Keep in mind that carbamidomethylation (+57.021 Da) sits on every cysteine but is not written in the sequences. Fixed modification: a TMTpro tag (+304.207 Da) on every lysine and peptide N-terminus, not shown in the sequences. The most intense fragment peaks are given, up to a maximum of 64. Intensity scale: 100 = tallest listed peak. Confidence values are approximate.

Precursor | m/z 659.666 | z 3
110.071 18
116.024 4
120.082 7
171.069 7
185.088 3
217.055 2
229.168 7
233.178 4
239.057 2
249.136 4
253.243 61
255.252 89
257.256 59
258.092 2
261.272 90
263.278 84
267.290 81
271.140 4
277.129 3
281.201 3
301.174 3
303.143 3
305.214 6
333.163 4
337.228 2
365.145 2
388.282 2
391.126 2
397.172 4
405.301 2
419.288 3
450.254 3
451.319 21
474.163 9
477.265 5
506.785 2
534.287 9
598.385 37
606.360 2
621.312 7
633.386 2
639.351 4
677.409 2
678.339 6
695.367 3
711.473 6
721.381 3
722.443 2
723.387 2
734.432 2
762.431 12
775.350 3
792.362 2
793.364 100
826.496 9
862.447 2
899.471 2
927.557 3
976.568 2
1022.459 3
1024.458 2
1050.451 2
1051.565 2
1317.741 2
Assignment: GDGSGDPCTDLFK, probability 0.99
Calculated monoisotopic mass: 1975.9806 Da | Cleavages seen: 10 of 12 | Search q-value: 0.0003 | Order not fixed by the main ion series: G1-D2, P7-C8
Peak labels:
b6	793.364
y2	598.385
y1	451.319
y4	826.496
b3	534.287
int. DPCT	474.163
b4	621.312
immonium F	120.082
b5	678.339
y3	711.473
intact tag	305.214
b2	477.265
b6-H2O	775.350
y5	927.557
a8	1022.459
b8	1050.451

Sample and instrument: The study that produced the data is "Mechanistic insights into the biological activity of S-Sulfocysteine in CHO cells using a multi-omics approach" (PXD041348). The specimen is from Cricetulus griseus. The proteins had been digested by trypsin. Analysis was carried out on timsTOF Pro.